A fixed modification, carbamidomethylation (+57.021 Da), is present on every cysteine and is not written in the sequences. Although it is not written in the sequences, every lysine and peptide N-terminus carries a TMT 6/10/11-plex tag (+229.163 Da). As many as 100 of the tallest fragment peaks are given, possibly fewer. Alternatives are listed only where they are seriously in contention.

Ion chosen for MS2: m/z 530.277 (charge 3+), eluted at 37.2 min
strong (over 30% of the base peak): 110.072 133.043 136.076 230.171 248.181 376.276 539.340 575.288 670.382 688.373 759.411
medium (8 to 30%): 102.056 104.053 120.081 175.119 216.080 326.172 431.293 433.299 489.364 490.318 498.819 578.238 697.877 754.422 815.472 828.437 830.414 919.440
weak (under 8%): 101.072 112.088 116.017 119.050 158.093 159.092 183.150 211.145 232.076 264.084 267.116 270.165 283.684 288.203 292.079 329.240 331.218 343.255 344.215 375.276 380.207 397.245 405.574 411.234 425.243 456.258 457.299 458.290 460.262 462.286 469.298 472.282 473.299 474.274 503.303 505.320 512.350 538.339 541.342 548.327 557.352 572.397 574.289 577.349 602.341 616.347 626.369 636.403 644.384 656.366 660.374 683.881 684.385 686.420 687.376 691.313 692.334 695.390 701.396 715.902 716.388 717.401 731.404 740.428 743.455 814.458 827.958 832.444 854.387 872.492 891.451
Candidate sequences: {"TEDLACMYK": "99%"}
Calculated mass: 1587.8042 Da; Bond coverage: 8 of 8; From protein: Cullin-3 (Cul3, B5DF89); Protein's organism: Rattus norvegicus; Order not shown by the fragments: none
Peak assignments: {"376.276": "y(1)", "539.340": "y(2)", "670.382": "y(3)", "830.414": "y(4)", "331.218": "b(1)", "460.262": "b(2)", "575.288": "b(3)", "688.373": "b(4)", "759.411": "b(5)", "919.440": "b(6)", "660.374": "a(4)", "891.451": "a(6)", "232.076": "int(AC)", "264.084": "int(CM-CO)", "292.079": "int(CM)", "102.056": "imm. E", "104.053": "imm. M", "133.043": "imm. C(cam)", "136.076": "imm. Y", "230.171": "whole tag"}

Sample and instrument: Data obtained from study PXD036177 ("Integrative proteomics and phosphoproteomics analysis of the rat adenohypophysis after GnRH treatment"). Taxonomy: Rattus norvegicus. Conditions of this sample: material: adenohypophysis; multiplexed conditions: negative control and GnRH (gonadorelin) treated. Protein cleavage by trypsin. Instrument and fragmentation method: Q Exactive HF, HCD.